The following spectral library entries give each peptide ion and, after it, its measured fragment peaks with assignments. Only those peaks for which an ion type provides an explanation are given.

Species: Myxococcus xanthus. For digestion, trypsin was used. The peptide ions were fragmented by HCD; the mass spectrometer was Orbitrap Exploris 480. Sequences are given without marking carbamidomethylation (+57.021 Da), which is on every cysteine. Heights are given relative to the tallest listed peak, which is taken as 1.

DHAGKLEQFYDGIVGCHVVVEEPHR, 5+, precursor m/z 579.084
253.091;0.44 [b2+]
409.230;0.95 [y3+]
454.187;0.19 [int. VGCH]
513.750;0.29 [b9++]
538.273;0.23 [y4+]
575.682;0.24 [precursor-NH3^5]
595.285;0.18 [b10++]
643.306;0.24 [b17+++]
659.821;0.44 [y11++]
667.319;0.56 [y5+]
681.312;0.27 [b12++]
681.808;0.42 [b12++ isotope]
709.353;1.00 [y12++]
737.855;0.21 [b13++]
766.380;0.34 [y6+]
865.453;0.37 [y7+]
Match probability: 0.99